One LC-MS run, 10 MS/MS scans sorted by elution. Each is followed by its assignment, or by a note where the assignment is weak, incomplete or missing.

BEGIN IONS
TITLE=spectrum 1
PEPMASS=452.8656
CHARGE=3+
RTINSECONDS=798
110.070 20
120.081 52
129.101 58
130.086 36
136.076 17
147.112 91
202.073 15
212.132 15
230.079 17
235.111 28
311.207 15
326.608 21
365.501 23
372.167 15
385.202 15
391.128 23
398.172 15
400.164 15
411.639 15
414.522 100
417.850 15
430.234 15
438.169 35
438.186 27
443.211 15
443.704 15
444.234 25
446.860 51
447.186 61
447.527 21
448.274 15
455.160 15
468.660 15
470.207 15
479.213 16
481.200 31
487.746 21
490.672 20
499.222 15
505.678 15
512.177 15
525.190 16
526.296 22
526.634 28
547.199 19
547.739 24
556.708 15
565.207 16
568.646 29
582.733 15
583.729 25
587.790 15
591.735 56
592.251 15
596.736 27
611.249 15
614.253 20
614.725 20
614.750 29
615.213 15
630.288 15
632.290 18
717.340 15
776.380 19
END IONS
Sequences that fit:
* DFHVDEQTTVK + a calcium ion in place of two protons (+37.947 Da) (site open), probability 0.90
Neutral mass: 1355.575 Da
Peaks accounted for:
147.11,y1 +K
448.27,y4 +TTV
372.17,y6++ +E(ca)Q
479.21,y8++ +VD
547.74,y9++ +H
414.52,y10+++ +F
400.16,b3 +DFH
499.22,b4 +V
614.25,b5 +D
391.13,b6++ +E(ca)
455.16,b7++ +Q
505.68,b8++ +T
129.10,y1-H2O
130.09,y1-NH3
470.21,y8-H2O++
547.20,b9-H2O++
596.74,b10-H2O++
235.11,a2
446.86,p-H2O+++
447.19,p-NH3+++
110.07,imm(H)
120.08,imm(F)

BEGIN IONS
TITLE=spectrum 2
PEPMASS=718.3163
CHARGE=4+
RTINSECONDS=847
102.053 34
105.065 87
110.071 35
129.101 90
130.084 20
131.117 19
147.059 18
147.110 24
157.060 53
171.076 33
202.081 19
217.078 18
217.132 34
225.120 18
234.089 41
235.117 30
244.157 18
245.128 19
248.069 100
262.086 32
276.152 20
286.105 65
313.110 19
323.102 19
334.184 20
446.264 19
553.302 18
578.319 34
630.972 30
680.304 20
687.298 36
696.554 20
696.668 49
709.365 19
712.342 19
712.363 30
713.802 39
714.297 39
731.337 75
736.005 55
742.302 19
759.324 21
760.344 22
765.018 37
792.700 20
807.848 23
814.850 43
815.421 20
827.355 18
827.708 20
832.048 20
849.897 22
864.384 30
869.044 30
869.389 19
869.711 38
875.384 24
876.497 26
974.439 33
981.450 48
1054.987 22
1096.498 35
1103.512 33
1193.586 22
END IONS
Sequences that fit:
* SC(cam)ESNSPFPVHPGTPE(me)C(cam)C(cam)THEGLEK, probability 0.80
* none of these, probability 0.20
Neutral mass: 2869.236 Da
Peaks accounted for:
147.11,y1 +K
276.15,y2 +E
446.26,y4 +GL
712.36,y6 +HE
687.30,y11++
814.85,y14++ +PGT
981.45,y17++ +PVH
1054.99,y18++ +F
1103.51,y19++ +P
736.01,y19+++
765.02,y20+++ +S
832.05,y22+++ +SN
696.55,y24++++ +C(cam)E
248.07,b2 +SC(cam)
869.39,b16++
129.10,y1-H2O
130.08,y1-NH3
713.80,p-H2O++++
110.07,imm(H)

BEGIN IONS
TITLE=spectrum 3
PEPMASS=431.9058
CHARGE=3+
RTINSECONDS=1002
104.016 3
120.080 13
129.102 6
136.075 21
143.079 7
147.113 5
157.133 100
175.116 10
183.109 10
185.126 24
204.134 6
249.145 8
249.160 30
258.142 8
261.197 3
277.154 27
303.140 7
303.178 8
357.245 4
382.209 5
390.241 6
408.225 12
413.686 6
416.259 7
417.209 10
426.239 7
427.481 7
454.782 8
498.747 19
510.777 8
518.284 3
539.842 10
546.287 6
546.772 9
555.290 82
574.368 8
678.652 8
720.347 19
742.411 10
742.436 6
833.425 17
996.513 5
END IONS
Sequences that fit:
* AILYLNT(-h2o)GYQR, probability 0.85
* none of these, probability 0.15
Bond coverage: 7 of 10
Neutral mass: 1292.696 Da
Peaks accounted for:
175.12,y1 +R
303.18,y2 +Q
720.35,y6
833.43,y7 +L
417.21,y7++
498.75,y8++ +Y
555.29,y9++ +L
408.23,y10+++ +I
185.13,b2 +AI
574.37,b5 +LYL
546.29,y9-H2O++
546.77,y9-NH3++
157.13,a2
249.16,LY-CO internal
277.15,LY internal
390.24,ILY internal
136.08,imm(Y)

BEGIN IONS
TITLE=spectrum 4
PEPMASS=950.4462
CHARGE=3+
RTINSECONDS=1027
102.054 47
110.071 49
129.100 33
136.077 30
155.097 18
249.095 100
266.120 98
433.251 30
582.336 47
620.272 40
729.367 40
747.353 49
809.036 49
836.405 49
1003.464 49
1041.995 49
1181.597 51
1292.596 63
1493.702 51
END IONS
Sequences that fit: none found
Neutral mass: 2848.317 Da

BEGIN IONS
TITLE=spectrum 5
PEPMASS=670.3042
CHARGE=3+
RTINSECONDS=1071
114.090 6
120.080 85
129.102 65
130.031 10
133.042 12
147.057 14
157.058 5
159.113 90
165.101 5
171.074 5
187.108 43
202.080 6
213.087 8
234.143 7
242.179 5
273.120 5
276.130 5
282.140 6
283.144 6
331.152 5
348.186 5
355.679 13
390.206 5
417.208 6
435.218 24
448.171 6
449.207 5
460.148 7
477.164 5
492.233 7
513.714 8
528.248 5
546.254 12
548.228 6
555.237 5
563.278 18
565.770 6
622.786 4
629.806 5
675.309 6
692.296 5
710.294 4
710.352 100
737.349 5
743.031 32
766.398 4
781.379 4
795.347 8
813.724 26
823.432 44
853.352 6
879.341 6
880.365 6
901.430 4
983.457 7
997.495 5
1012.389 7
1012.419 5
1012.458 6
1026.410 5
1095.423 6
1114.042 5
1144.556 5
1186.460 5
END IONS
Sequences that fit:
* SVTDC(pam)TSNFC(cam)LFQSNSK, probability 0.70
* none of these, probability 0.30
Neutral mass: 2007.891 Da
Peaks accounted for:
234.14,y2 +SK
348.19,y3 +N
435.22,y4 +S
563.28,y5 +Q
282.14,y5++
710.35,y6 +F
355.68,y6++
823.43,y7 +L
983.46,y8 +C(cam)
492.23,y8++
565.77,y9++ +F
622.79,y10++ +N
187.11,b2 +SV
879.34,b8
1026.41,b9 +F
1186.46,b10 +C(cam)
129.10,y1-H2O
417.21,y4-H2O
546.25,y5-NH3
795.35,y13-NH3++
159.11,a2
202.08,SN internal
120.08,imm(F)
133.04,imm(C(cam))

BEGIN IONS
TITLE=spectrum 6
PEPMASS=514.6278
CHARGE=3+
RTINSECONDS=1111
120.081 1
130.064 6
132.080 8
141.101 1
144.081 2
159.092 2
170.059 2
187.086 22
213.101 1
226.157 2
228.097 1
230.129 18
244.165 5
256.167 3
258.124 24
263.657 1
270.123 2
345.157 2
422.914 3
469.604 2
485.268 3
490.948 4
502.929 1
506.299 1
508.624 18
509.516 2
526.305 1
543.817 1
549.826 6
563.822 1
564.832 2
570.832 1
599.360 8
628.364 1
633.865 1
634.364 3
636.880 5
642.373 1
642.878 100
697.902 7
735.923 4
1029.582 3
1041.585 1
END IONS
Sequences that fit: not identified
Neutral mass: 1540.862 Da

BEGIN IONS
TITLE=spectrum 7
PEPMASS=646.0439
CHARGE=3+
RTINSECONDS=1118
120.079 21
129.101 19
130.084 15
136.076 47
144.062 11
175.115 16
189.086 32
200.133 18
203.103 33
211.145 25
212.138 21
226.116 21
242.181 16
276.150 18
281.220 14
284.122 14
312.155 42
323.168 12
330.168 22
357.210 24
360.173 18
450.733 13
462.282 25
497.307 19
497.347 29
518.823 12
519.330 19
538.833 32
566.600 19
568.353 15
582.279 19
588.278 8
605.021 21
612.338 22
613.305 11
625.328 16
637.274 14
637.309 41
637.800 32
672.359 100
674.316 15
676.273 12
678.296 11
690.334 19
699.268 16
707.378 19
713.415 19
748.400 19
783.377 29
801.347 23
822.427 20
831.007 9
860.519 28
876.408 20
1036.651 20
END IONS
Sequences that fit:
* KDT(fo)VIKPLLVEPEGLEK, probability 0.30
* none of these, probability 0.70
Neutral mass: 1935.110 Da
Peaks accounted for:
276.15,y2 +EK
672.36,y6
450.73,y8++ +VE
612.34,y11++ +PLL
713.42,b6
357.21,b6++
462.28,b8++ +PL
1036.65,b9 +L
518.82,b9++
568.35,b10++ +V
129.10,y1-H2O
130.08,y1-NH3
783.38,y7-H2O
226.12,b2-H2O
284.12,PEG internal

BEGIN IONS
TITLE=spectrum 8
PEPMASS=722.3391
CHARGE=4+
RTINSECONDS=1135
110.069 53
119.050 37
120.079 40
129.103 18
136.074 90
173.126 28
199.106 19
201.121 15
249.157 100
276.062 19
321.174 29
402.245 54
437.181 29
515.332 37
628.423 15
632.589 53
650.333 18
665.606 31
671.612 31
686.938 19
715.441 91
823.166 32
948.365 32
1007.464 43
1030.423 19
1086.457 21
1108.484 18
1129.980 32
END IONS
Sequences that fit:
* C(cam)C(cam)TKPESE(me)RMPC(cam)TEDYLSLILNR, probability 0.05
* C(cam)C(cam)TKPE(me)SERMPC(cam)TEDYLSLILNR, probability 0.05
* C(cam)C(cam)TKPESERMPC(cam)TE(me)DYLSLILNR, probability 0.05
* C(cam)C(cam)TKPESERMPC(cam)TED(me)YLSLILNR, probability 0.05
* none of these, probability 0.80
Localization is not certain.
Neutral mass: 2885.327 Da
Peaks accounted for (top candidate):
402.25,y3 +LNR
515.33,y4 +I
628.42,y5 +L
715.44,y6 +S
948.37,b15++
632.59,b15+++
686.94,b16+++ +Y
1086.46,b17++ +L
1129.98,b18++ +S
136.07,imm(Y)

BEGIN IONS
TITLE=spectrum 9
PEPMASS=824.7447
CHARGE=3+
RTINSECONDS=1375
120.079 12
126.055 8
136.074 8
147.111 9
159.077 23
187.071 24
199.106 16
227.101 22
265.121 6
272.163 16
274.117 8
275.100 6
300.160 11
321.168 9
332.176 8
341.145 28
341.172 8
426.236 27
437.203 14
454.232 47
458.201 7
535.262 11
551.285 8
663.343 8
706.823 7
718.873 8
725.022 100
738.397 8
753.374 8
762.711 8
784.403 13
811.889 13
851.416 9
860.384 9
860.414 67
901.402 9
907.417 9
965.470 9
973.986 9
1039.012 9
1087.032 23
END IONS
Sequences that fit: no peptide assigned
Neutral mass: 2471.212 Da

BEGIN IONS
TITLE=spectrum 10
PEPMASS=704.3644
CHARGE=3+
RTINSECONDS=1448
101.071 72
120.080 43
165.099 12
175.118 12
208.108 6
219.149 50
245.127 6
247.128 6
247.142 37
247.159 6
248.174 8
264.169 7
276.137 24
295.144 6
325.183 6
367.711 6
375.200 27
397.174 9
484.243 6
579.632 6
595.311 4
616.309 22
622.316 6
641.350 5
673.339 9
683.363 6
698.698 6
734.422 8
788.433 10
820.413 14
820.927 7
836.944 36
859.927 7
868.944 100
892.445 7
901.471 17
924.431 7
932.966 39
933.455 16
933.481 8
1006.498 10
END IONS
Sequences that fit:
* VFQPFFVELTM(ox)PYSVIR plus a sodium ion in place of a proton (+21.982 Da), site not determined, probability 0.40
* none of these, probability 0.60
Neutral mass: 2110.071 Da
Peaks accounted for:
175.12,y1 +R
734.42,y6
367.71,y6++
673.34,y11++
820.41,y13++ +FF
868.94,y14++ +P
932.97,y15++ +Q
1006.50,y16++ +F
247.14,b2 +VF
375.20,b3 +Q
859.93,y14-H2O++
219.15,a2
245.13,PF internal
295.14,FF internal
101.07,imm(Q)
120.08,imm(F)

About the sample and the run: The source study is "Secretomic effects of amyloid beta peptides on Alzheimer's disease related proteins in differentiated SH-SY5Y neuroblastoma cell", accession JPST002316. The biological material was derived from Homo sapiens. Digestion: trypsin. The fragments were produced by HCD.